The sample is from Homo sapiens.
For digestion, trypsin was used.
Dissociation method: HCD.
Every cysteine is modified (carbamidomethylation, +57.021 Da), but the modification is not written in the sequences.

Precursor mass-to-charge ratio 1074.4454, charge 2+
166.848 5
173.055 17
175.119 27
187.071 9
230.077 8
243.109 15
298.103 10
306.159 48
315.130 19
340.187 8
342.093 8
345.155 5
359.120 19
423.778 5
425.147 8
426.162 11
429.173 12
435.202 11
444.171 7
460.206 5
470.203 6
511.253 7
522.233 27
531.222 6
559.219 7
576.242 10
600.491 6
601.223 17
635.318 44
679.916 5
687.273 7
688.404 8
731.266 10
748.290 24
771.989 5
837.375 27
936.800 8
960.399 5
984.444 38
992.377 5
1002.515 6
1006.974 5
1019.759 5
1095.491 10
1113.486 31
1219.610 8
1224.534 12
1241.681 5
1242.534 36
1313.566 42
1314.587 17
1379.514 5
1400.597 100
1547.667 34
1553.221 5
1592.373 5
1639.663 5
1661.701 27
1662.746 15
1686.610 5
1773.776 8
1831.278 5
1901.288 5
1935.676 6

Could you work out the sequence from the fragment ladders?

Precursor at m/z 1074.4454 and 2+, hence neutral mass 2146.876 Da.

From the C-terminus, the y series, with water plus one proton (19.018) as its origin:
y1 175.119: +156.101 = R
y2 306.159: +131.040 = M
y3 435.202: +129.043 = E
y4 522.233: +87.031 = S
y5 635.318: +113.085 = L/I
y7 837.375: +202.057 = a gap consistent with D + S
y8 984.444: +147.069 = F
y9 1113.486: +129.042 = E
y10 1242.534: +129.048 = E
y11 1313.566: +71.032 = A
y12 1400.597: +87.031 = S
y13 1547.667: +147.070 = F
y14 1661.701: +114.034 = N
Gap between the last y ion and the whole peptide (MH+): 486.18 = unidentified residues

b series read N-terminus first; origin at a proton (1.007):
b? 173.055: +172.048 = a gap consistent with D + G
b? 230.077: +57.022 = G
b? 359.120: +129.043 = E
b? 601.223: +242.103 = a gap consistent with N + Q
b? 748.290: +147.067 = F

The complement of y 1661.701 lies 128.07 from b 359.120: Q

These singly charged ions give only part of the sequence: [172.048]GEQNFSAEEF[202.057]LSEMR. L is written for L/I.

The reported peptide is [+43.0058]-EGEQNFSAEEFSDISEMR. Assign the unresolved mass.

172.048 Da is [+43.0058]-E, whose residues add up to 172.048.
202.057 Da is SD, whose residues add up to 202.059.
Whole peptide: calculated 2146.875 Da, measured 2146.876.

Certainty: 0.99
Assigned peaks:
- 173.055: b1
- 175.119: y1
- 187.071: int. GE
- 230.077: b2
- 243.109: int. QN
- 306.159: y2
- 315.130: int. GEQ
- 359.120: b3
- 429.173: int. GEQN
- 435.202: y3
- 522.233: y4
- 601.223: b5
- 635.318: y5
- 731.266: b6-NH3
- 748.290: b6
- 837.375: y7
- 984.444: y8
- 1113.486: y9
- 1242.534: y10
- 1313.566: y11
- 1400.597: y12
- 1547.667: y13
- 1661.701: y14